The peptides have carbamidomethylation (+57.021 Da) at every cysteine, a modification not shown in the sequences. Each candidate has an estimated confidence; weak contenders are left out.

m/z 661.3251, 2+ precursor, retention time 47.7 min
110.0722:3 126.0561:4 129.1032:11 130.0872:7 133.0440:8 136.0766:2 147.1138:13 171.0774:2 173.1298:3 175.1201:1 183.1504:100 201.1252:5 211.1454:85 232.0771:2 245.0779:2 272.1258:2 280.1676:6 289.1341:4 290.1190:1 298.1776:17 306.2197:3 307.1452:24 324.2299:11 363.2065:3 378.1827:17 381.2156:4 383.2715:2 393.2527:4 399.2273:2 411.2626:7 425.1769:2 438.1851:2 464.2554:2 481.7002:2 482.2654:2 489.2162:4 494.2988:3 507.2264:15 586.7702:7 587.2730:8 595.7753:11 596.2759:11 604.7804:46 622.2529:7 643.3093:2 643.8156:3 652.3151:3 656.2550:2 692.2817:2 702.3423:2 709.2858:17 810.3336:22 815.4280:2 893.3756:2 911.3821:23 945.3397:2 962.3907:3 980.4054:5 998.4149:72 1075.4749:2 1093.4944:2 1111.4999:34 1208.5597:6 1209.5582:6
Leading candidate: LPLSTTSN(deam)EACK
Confidence: almost certain, 99%
Formula: C54H92N14O22S
Calculated mass: 1320.6231 Da
Intensity explained: 90%
From protein: Tetratricopeptide repeat protein 38 (TTC38, Q5R3I4)
Species: Homo sapiens
Neutral mass: 1320.636 Da
Order not shown by the fragments: none
Fragment annotation:
- y1-H2O, 129.1032
- y1-NH3, 130.0872
- immonium C(cam), 133.0440
- y1, 147.1138
- LS-CO internal, 173.1298
- a2, 183.1504
- LS internal, 201.1252
- b2, 211.1454
- AC internal, 232.0771
- N(deam)E internal, 245.0779
- PLS-H2O internal, 280.1676
- y2-H2O, 289.1341
- y2-NH3, 290.1190
- PLS internal, 298.1776
- b3-H2O, 306.2197
- y2, 307.1452
- b3, 324.2299
- y3, 378.1827
- b4-H2O, 393.2527
- PLST internal, 399.2273
- b4, 411.2626
- y4-H2O, 489.2162
- b5-H2O, 494.2988
- y4, 507.2264
- y11-H2O²⁺, 595.7753
- y11-H2O²⁺ iso1, 596.2759
- y11²⁺, 604.7804
- y5, 622.2529
- precursor-H2O²⁺, 652.3151
- y6, 709.2858
- y7, 810.3336
- y8-H2O, 893.3756
- y8, 911.3821
- y9-H2O, 980.4054
- y9, 998.4149
- y10-H2O, 1093.4944
- y10, 1111.4999
- y11, 1208.5597
- y11 iso1, 1209.5582

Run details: Species sampled: Homo sapiens. Sample conditions: method: Q Exactive, LC-MS/MS. Cleavage enzyme: trypsin. Note that fragmentation was by HCD.